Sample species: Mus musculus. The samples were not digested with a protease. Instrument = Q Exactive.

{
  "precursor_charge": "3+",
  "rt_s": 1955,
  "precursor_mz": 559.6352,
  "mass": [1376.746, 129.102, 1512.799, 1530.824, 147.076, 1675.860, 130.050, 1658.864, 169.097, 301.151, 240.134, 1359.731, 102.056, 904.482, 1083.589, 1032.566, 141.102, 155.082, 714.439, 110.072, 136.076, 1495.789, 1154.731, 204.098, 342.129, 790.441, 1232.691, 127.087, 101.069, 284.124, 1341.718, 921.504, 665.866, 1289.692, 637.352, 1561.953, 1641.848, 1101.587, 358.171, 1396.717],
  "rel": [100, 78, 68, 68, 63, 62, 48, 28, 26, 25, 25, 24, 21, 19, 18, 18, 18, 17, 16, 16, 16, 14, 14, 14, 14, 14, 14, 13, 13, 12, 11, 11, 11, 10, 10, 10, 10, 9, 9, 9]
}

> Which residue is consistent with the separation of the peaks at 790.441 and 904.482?
The gap amounts to 114.041; the matching residue is asparagine (N) at residue mass 114.043.

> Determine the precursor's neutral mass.
Applying (m/z − 1.00728) × 3 yields 1675.884 Da.

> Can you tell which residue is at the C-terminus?
The residue is glutamine (Q).

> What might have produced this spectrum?
VKRQFMNKSLSGPGQ
Match probability: 98%
Lower-ranked matches: none

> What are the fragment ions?
147.076,y1
204.098,y2
301.151,y3
358.171,y4
790.441,b6
904.482,b7
1032.566,b8
1232.691,b10
1376.746,b12
1530.824,b14
130.050,y1-NH3
284.124,y3-NH3
1101.587,b9-H2O
1359.731,b12-NH3
1512.799,b14-H2O
127.087,internal-GP-CO
155.082,internal-GP
101.069,immonium Q

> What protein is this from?
Actin-related protein 2/3 complex subunit 3 (Arpc3, Q9JM76), residues 164 to 178.

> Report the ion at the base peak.
The peak at m/z 1376.746 belongs to b12, i.e. the first 12 residues (VKRQFMNKSLSG), charge 1+.

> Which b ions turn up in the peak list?
b6, b7, b8, b10, b12 and b14.